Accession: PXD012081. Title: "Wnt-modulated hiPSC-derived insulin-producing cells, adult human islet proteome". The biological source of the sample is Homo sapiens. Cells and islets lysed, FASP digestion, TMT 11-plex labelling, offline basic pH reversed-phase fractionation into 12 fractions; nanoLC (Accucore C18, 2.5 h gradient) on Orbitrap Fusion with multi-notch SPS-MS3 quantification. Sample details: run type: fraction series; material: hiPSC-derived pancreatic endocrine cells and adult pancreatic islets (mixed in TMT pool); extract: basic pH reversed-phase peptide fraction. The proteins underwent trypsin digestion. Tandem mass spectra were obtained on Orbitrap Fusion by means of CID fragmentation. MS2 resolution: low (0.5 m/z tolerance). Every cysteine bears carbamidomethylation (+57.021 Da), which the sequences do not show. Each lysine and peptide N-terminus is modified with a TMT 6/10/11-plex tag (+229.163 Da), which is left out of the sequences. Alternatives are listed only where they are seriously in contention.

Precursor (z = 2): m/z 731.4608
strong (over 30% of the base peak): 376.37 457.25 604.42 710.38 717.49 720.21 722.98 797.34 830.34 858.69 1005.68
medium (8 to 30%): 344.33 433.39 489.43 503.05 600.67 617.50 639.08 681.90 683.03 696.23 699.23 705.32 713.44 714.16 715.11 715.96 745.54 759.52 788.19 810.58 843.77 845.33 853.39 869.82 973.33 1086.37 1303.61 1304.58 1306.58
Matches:
  NLFIQQIK (near certain, 99%)
Formula: C63[13C]8H118N14[15N]2O16 | Share of listed intensity explained: 32% | Backbone bonds with an ion: 7 of 7 | Protein's organism: Homo sapiens
Peak labels: [(344.33, "b1"), (376.37, "y1"), (457.25, "b2"), (489.43, "y2"), (604.42, "b3"), (617.50, "y3"), (717.49, "b4"), (745.54, "y4"), (858.69, "y5"), (1005.68, "y6")]